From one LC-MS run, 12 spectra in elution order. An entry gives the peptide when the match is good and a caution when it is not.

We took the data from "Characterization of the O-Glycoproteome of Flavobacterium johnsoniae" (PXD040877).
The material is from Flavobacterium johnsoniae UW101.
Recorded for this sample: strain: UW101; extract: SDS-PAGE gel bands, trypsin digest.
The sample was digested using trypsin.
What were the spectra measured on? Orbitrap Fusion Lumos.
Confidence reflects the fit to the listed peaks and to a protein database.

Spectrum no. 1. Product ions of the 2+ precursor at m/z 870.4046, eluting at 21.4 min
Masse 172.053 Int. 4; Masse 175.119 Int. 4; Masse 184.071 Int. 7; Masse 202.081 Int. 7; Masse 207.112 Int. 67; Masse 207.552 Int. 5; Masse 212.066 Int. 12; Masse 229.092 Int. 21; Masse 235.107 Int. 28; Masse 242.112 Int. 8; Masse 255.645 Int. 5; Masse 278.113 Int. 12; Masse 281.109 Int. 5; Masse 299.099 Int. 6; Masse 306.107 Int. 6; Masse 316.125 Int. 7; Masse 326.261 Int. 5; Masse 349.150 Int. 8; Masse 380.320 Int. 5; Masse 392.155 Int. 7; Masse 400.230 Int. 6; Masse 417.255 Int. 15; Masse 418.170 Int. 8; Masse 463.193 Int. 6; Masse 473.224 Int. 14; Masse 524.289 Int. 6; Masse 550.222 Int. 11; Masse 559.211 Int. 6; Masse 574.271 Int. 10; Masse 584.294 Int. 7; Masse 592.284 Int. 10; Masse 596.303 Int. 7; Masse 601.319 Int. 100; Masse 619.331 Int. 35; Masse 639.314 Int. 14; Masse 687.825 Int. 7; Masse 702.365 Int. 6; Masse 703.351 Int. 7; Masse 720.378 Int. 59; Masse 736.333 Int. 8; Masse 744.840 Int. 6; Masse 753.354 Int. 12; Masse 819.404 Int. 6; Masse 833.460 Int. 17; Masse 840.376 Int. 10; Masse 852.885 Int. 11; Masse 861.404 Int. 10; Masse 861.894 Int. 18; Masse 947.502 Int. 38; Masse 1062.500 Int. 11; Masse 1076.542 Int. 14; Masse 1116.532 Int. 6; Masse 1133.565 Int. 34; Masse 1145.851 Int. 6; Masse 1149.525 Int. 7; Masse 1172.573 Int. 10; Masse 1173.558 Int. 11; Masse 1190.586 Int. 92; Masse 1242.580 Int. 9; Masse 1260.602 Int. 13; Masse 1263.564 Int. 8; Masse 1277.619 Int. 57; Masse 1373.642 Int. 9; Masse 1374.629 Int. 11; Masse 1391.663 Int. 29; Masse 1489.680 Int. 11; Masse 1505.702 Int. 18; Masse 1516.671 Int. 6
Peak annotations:
* 184.07 = internal NS-H2O
* 202.08 = internal NS
* 207.11 = a2
* 229.09 = internal NN
* 235.11 = b2
* 278.11 = internal YN
* 316.13 = internal NNS
* 349.15 = b3
* 392.16 = internal YNN
* 400.23 = y3-NH3
* 417.26 = y3
* 418.17 = internal TW[Oxidation]N
* 463.19 = b4
* 473.22 = internal W[Oxidation]NR
* 550.22 = b5
* 574.27 = internal TW[Oxidation]NR
* 601.32 = y4-H2O
* 619.33 = y4
* 639.31 = y11++
* 687.83 = y12-NH3++
* 702.37 = y5-H2O
* 703.35 = y5-NH3
* 720.38 = y5
* 744.84 = y13-NH3++
* 753.35 = y13++
* 833.46 = y6
* 861.40 = p-H2O++
* 861.89 = p-NH3++
* 947.50 = y7
* 1076.54 = y8
* 1116.53 = y9-NH3
* 1133.57 = y9
* 1172.57 = y10-H2O
* 1173.56 = y10-NH3
* 1190.59 = y10
* 1260.60 = y11-NH3
* 1277.62 = y11
* 1373.64 = y12-H2O
* 1374.63 = y12-NH3
* 1391.66 = y12
* 1505.70 = y13
ID: AYNNSGGENITW[Oxidation]NRK - 0.90

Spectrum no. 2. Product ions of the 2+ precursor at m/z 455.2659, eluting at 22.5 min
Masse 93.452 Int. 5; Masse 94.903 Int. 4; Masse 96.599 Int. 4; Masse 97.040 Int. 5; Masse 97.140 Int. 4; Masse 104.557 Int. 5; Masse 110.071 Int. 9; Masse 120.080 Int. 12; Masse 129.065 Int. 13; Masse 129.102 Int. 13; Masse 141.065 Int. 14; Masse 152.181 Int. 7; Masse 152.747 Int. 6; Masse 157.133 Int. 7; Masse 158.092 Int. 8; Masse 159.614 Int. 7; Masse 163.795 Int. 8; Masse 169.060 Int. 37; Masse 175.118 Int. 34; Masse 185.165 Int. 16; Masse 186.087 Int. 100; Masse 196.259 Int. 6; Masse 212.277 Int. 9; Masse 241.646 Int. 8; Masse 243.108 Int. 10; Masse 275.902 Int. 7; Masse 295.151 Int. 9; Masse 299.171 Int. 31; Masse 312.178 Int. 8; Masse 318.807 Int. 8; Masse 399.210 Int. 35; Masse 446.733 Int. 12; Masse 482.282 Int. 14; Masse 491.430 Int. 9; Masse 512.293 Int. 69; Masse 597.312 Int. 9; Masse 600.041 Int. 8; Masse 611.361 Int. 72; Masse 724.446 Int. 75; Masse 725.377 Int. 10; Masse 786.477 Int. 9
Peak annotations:
* 110.07 = Imm-H
* 158.09 = a2
* 169.06 = b2-NH3
* 175.12 = y1
* 186.09 = b2
* 295.15 = y2-NH3
* 299.17 = b3
* 312.18 = y2
* 399.21 = y3
* 512.29 = y4
* 611.36 = y5
* 724.45 = y6
ID: GQLVLSHR - 0.99

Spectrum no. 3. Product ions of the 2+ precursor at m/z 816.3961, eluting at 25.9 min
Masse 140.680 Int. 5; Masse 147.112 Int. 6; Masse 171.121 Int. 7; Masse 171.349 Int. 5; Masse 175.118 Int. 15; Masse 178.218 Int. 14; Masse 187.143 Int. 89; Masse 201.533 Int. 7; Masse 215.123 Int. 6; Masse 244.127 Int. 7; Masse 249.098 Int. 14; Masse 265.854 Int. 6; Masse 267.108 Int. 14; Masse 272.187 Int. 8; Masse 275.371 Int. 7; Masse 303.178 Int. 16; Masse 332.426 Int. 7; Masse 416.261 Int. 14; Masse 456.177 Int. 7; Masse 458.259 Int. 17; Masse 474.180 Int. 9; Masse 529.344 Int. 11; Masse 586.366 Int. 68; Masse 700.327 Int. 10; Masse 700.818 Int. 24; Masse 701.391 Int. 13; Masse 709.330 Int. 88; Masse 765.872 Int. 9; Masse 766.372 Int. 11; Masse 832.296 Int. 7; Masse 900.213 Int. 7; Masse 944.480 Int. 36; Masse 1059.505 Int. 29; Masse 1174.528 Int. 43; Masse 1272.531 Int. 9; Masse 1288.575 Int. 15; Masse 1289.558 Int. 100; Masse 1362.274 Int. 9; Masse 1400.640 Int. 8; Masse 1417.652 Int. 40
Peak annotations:
* 175.12 = y1
* 187.14 = a2
* 244.13 = internal KD
* 303.18 = y2
* 416.26 = y3
* 458.26 = b4
* 474.18 = internal KDDD
* 529.34 = y4
* 586.37 = y5
* 700.33 = y12-H2O++
* 700.82 = y12-NH3++
* 701.39 = y6
* 709.33 = y12++
* 765.87 = y13++
* 766.37 = y13++ iso1
* 944.48 = y8
* 1059.51 = y9
* 1174.53 = y10
* 1272.53 = y11-NH3
* 1289.56 = y11
* 1417.65 = y12
ID: TIKDDDENN[Deamidated]GLIQR - 0.99

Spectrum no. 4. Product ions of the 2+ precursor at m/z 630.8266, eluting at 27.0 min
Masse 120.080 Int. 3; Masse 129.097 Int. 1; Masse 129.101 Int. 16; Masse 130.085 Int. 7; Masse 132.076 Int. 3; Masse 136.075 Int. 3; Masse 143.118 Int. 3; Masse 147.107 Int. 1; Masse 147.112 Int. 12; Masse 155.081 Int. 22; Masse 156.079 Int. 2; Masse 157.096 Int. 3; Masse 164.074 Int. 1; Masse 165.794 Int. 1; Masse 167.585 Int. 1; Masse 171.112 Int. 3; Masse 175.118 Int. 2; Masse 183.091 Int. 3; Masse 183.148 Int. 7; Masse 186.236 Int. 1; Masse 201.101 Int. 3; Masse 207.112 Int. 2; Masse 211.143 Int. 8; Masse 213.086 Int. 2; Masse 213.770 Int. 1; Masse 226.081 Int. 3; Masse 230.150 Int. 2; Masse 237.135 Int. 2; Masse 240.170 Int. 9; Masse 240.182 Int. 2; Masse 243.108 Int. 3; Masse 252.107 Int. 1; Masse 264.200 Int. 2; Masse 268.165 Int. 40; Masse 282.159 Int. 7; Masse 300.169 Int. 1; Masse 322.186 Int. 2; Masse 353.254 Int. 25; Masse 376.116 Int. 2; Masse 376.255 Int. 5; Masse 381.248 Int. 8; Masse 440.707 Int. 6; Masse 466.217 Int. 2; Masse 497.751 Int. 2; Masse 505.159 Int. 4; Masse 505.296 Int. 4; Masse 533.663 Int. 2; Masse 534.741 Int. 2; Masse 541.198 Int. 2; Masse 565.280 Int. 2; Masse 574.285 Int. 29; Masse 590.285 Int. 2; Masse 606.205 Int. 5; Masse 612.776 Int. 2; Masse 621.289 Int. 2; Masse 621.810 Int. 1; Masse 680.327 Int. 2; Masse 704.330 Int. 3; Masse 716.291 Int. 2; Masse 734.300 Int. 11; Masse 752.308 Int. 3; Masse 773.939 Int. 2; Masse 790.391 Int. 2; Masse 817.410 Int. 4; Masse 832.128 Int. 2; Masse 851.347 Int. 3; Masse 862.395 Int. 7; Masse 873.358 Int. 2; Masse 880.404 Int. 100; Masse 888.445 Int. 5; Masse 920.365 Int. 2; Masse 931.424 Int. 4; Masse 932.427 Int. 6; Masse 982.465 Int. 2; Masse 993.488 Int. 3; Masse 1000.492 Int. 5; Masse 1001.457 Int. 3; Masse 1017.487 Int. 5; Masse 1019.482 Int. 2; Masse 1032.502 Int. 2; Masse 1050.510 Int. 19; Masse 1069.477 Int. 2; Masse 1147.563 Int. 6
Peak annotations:
* 129.10 = y1-H2O
* 130.09 = y1-NH3
* 143.12 = internal GI-CO
* 147.11 = y1
* 155.08 = internal PG
* 171.11 = internal GI
* 183.15 = a2
* 211.14 = b2
* 230.15 = internal TK
* 240.17 = a3
* 268.17 = b3
* 353.25 = a4
* 376.12 = internal PM[Dioxidation]D
* 376.26 = y3
* 381.25 = b4
* 440.71 = y7++
* 505.16 = internal PM[Dioxidation]DE
* 505.30 = y4
* 565.28 = y10-H2O++
* 574.29 = y10++
* 606.21 = internal PM[Dioxidation]DET
* 734.30 = internal PM[Dioxidation]DETK
* 862.40 = y7-H2O
* 880.40 = y7
* 993.49 = y8
* 1032.50 = y9-H2O
* 1050.51 = y9
* 1147.56 = y10
ID: LPGIPM[Dioxidation]DETKK - 0.90

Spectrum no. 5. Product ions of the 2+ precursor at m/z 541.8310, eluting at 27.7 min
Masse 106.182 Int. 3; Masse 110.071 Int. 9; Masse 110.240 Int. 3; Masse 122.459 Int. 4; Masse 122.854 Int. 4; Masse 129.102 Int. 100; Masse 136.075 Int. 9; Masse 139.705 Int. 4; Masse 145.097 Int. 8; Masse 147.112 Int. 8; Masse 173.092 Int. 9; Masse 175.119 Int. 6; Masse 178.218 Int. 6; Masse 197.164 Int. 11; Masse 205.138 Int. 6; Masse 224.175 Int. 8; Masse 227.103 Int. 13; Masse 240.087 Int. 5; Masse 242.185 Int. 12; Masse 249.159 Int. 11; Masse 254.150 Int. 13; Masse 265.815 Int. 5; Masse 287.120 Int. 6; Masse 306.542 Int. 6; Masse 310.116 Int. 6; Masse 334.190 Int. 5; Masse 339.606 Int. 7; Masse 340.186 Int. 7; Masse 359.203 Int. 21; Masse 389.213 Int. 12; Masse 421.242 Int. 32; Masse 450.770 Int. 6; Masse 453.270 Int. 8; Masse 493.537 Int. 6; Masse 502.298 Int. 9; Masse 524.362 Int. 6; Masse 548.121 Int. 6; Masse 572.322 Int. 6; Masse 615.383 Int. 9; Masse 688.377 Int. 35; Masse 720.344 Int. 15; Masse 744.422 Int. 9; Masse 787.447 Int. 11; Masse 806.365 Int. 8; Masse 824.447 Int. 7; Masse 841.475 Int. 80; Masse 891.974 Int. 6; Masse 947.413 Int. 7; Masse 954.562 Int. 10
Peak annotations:
* 129.10 = y1-H2O
* 147.11 = y1
* 224.18 = b2-H2O
* 242.19 = b2
* 340.19 = internal LPE
* 389.21 = y3
* 421.24 = y7++
* 453.27 = internal LPEL
* 502.30 = y4
* 615.38 = y5
* 744.42 = y6
* 824.45 = y7-NH3
* 841.48 = y7
* 954.56 = y8
ID: KLPELIQNK - 0.99

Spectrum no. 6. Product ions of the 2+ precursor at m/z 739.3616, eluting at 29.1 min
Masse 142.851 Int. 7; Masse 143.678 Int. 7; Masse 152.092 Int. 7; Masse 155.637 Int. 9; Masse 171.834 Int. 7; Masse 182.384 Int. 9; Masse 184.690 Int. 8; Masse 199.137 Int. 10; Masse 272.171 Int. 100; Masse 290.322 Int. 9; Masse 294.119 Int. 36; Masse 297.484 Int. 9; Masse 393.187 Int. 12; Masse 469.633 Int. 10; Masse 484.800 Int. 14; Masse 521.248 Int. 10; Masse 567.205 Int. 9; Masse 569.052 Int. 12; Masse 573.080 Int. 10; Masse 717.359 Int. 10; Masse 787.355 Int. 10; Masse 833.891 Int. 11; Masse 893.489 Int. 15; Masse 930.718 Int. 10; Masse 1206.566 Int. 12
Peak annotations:
* 272.17 = y2
* 294.12 = b2
* 393.19 = b3
* 521.25 = b4
* 1206.57 = b11
ID: [Acetyl]-NHVQPIGM[Oxidation]GVDPR - 0.30

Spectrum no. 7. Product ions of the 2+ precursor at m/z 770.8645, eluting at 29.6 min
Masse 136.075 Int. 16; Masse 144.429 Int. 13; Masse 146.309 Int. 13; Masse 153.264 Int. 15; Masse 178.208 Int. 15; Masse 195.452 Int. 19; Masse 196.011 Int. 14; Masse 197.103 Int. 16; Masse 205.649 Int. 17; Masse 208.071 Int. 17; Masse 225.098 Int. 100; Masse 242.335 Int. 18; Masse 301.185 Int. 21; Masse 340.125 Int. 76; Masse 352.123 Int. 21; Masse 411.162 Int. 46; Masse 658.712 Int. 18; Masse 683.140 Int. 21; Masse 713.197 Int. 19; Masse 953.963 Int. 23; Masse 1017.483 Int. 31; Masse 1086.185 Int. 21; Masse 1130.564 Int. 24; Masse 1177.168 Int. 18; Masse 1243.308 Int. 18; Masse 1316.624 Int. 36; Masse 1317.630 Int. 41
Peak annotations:
* 136.08 = Imm-Y
* 197.10 = a2
* 225.10 = b2
* 340.13 = b3
* 411.16 = b4
* 1017.48 = y8
* 1130.56 = y9
* 1316.62 = y11
* 1317.63 = y11 iso1
ID: SHDALTFTYQTEK - 0.85

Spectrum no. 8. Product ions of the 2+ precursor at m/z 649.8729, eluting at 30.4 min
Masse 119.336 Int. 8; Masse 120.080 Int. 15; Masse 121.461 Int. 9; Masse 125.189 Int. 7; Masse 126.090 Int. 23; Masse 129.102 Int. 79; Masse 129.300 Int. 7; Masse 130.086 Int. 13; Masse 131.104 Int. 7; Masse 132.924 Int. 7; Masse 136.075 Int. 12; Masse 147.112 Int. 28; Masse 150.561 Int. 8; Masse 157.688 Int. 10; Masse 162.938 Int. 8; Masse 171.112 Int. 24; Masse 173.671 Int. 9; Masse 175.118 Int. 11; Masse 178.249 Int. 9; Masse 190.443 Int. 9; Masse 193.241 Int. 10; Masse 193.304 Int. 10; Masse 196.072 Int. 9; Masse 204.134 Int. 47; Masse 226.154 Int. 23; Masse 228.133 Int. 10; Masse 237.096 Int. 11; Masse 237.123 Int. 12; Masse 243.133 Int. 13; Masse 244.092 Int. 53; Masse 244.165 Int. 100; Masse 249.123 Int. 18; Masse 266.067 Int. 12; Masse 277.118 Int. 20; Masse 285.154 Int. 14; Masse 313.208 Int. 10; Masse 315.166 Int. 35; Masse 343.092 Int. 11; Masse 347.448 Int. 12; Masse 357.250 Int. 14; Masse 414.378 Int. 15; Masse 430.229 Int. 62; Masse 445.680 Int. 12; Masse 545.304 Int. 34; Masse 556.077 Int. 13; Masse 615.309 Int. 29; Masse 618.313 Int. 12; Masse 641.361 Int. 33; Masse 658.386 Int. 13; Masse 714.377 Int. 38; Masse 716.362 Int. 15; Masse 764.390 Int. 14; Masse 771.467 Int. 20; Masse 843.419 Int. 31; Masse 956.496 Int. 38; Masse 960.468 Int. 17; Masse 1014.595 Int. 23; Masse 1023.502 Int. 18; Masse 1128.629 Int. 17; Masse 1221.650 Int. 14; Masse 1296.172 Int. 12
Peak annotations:
* 129.10 = y1-H2O
* 130.09 = y1-NH3
* 147.11 = y1
* 171.11 = b1
* 204.13 = y2
* 228.13 = internal IGG
* 285.15 = b2
* 545.30 = y6
* 641.36 = b6
* 658.39 = y7
* 771.47 = y8
* 1014.60 = y11
* 1128.63 = y12
ID: [Acetyl]-KNSGVLIGGNIGK - 0.90

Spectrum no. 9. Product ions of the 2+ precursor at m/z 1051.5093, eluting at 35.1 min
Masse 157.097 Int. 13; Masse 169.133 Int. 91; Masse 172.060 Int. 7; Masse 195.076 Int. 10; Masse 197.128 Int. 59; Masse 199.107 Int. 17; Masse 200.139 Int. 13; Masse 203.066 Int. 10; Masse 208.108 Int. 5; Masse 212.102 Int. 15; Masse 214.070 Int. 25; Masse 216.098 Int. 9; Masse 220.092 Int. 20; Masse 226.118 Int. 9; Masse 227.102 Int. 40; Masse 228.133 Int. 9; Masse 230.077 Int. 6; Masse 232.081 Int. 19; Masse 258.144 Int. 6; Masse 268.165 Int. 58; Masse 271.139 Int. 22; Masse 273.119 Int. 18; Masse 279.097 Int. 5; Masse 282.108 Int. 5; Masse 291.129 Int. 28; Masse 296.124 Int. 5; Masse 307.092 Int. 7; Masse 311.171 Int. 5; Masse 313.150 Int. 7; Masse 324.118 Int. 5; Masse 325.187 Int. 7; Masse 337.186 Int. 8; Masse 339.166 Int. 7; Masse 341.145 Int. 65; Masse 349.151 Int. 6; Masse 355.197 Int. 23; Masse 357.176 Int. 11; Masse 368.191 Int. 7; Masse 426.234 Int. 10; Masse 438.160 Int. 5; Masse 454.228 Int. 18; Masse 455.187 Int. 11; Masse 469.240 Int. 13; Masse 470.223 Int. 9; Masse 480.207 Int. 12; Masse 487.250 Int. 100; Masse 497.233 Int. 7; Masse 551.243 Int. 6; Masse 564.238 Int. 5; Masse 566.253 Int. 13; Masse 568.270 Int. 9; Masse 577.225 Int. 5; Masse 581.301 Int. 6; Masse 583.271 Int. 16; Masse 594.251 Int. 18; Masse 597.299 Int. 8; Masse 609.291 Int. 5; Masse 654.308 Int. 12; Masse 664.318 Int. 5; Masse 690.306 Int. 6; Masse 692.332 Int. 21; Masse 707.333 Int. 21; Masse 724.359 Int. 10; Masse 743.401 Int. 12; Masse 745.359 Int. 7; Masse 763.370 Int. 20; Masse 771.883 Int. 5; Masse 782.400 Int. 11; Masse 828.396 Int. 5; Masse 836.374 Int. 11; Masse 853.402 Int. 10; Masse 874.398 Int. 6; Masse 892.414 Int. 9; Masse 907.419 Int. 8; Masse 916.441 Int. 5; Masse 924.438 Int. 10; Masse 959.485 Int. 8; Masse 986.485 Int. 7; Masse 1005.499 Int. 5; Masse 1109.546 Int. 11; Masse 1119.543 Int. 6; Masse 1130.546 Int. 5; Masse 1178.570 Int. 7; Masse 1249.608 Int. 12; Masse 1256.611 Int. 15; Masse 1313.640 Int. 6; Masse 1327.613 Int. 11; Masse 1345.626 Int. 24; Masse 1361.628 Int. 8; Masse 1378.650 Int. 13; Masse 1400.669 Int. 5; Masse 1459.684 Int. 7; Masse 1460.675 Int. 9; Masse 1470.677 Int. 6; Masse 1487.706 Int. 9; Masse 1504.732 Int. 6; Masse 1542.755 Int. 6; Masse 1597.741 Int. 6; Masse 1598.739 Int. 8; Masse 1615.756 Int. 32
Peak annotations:
* 157.10 = b2
* 203.07 = y2-NH3
* 220.09 = y2
* 258.14 = internal VAS
* 268.17 = internal PVA
* 271.14 = b3
* 273.12 = y3-H2O
* 291.13 = y3
* 311.17 = internal VNP
* 313.15 = internal SQP
* 325.19 = internal QPV
* 339.17 = internal ENL-H2O
* 341.15 = internal NPE
* 349.15 = internal GFGS
* 355.20 = internal PVAS
* 357.18 = internal ENL
* 368.19 = b4
* 454.23 = internal PENL
* 455.19 = internal NPEN
* 469.24 = y5-H2O
* 470.22 = y5-NH3
* 480.21 = b5-NH3
* 487.25 = y5
* 497.23 = b5
* 583.27 = internal PENLE
* 594.25 = b6-NH3
* 597.30 = y6-H2O
* 654.31 = internal PENLEA
* 692.33 = b14-NH3++
* 707.33 = b7-NH3
* 724.36 = b7
* 836.37 = b8-NH3
* 853.40 = b8
* 907.42 = b9-NH3
* 916.44 = y18++
* 924.44 = b9
* 1109.55 = b11
* 1178.57 = y12
* 1249.61 = y13
* 1256.61 = b12
* 1313.64 = b13
* 1361.63 = y14-NH3
* 1378.65 = y14
* 1400.67 = b14
* 1470.68 = b15-NH3
* 1487.71 = b15
* 1597.74 = b16-H2O
* 1598.74 = b16-NH3
* 1615.76 = b16
ID: GVNPENLEAKGFGSSQPVASN - 0.99

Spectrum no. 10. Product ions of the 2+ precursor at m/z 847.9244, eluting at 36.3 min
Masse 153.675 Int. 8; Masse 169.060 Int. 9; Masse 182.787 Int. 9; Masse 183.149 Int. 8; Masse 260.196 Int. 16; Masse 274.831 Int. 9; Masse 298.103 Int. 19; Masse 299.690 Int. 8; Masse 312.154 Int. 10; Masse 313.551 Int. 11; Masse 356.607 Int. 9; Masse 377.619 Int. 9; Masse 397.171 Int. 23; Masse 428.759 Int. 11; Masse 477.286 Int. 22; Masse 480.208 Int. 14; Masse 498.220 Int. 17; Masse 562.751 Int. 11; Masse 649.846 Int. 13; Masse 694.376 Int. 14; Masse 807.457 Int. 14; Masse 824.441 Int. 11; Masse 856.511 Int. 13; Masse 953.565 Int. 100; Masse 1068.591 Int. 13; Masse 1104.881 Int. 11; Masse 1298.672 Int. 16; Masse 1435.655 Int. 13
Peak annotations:
* 169.06 = b2
* 260.20 = y2
* 298.10 = b3
* 397.17 = b4
* 428.76 = y7++
* 477.29 = y8++
* 480.21 = b5-H2O
* 498.22 = b5
* 649.85 = y11++
* 694.38 = internal PPKIEE
* 856.51 = y7
* 953.57 = y8
* 1068.59 = y9
* 1298.67 = y11
* 1435.66 = b13
ID: AN[Ammonia-loss]EVTEDPPKIEELK - 0.75

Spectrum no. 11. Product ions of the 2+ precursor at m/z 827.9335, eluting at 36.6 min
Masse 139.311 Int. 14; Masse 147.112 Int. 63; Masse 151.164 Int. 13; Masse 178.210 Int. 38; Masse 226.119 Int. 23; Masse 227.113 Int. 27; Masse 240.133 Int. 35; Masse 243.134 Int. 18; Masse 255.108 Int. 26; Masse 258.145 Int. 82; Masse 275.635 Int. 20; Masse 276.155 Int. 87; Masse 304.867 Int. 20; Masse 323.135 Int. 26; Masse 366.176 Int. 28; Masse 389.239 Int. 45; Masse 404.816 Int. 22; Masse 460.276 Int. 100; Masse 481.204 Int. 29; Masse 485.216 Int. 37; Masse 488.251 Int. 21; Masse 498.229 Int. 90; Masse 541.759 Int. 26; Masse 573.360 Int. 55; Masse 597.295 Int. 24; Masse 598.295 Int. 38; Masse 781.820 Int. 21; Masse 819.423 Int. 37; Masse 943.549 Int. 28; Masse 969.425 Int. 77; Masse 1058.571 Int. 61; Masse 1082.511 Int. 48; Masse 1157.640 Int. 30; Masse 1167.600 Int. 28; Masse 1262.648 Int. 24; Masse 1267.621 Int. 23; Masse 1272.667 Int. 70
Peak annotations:
* 147.11 = y1
* 227.11 = a2
* 243.13 = internal EI
* 255.11 = b2
* 258.15 = y2-H2O
* 276.16 = y2
* 366.18 = b3-NH3
* 389.24 = y3
* 460.28 = y4
* 481.20 = b4-NH3
* 485.22 = b8++
* 498.23 = b4
* 541.76 = b9++
* 573.36 = y5
* 597.30 = b5
* 598.30 = b10++
* 819.42 = p-NH3++
* 943.55 = y8
* 969.43 = b8
* 1058.57 = y9
* 1082.51 = b9
* 1157.64 = y10
* 1272.67 = y11
ID: [Delta:H(2)C(2)]-NNKDVDQEIIAIEK - 0.85

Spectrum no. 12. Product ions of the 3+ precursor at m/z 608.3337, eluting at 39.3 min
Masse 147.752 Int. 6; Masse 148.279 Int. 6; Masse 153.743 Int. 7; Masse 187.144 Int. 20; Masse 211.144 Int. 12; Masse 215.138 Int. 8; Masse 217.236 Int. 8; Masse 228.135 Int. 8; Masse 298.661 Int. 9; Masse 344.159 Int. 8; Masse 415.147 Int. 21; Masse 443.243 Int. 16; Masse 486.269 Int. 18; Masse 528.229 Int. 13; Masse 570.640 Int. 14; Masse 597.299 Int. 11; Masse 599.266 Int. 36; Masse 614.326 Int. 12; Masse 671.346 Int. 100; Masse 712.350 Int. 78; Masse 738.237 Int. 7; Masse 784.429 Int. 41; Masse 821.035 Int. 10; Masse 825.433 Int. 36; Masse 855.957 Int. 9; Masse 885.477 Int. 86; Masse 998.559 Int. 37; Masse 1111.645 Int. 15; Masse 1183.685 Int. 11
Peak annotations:
* 187.14 = internal IT-CO
* 211.14 = b2
* 215.14 = internal IT
* 298.66 = y6-H2O++
* 415.15 = internal PDSD
* 443.24 = y9++
* 486.27 = y5
* 528.23 = b5
* 570.64 = y17+++
* 597.30 = y6-NH3
* 599.27 = internal PDSDLA
* 614.33 = y6
* 671.35 = y7
* 712.35 = b7
* 784.43 = y8
* 825.43 = b8
* 885.48 = y9
* 998.56 = y10
* 1111.65 = y11
ID: LPDSDLAIITIGQGKD[Dehydrated]GK - 0.30